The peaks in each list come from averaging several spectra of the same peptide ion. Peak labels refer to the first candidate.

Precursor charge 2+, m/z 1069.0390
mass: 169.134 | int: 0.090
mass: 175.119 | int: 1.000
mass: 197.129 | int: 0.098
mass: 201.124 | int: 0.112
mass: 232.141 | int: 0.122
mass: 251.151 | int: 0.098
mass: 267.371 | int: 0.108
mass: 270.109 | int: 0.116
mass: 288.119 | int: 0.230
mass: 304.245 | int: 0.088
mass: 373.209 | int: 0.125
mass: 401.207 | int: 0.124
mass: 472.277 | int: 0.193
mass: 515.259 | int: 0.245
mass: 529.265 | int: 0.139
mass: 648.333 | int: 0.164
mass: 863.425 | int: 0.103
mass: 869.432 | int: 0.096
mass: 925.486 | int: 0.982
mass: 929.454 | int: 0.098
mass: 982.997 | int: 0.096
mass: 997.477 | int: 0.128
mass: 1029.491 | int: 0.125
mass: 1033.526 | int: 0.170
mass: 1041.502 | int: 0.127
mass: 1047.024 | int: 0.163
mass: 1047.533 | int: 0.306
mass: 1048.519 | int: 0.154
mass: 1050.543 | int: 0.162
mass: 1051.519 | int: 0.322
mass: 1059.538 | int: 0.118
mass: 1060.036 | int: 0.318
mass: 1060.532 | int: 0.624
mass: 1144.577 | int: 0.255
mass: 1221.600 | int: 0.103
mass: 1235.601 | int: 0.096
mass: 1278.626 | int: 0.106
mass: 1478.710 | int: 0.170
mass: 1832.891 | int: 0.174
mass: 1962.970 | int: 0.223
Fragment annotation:
* 175.119 = y_1 +R
* 648.333 = y_11²⁺
* 925.486 = y_16²⁺
* 982.997 = y_17²⁺ +D
* 1033.526 = y_18²⁺ +T
* 288.119 = b_3 +ATD
* 401.207 = b_4 +I
* 529.265 = b_5 +Q
* 1962.970 = b_18
* 1278.626 = y_11-NH3
* 1478.710 = y_13-NH3
* 270.109 = b_3-H2O
* 373.209 = a_4
* 1060.036 = precursor-H2O²⁺
* 1060.532 = precursor-NH3²⁺
Assignment: ATDIQLAENMGITGLRYDR
Estimated confidence: probable, 90%
Molecular formula: C90H149N27O31S; Monoisotopic mass: 2136.0634 Da; Bond coverage: 7 of 18; Protein match: Histidine biosynthesis bifunctional protein HisB (hisB, P06987); Position in protein: 132-150; Residues the ladder does not order: L6-E8, N9-D18

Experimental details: Species: Escherichia coli. Spectra were acquired by HCD fragmentation.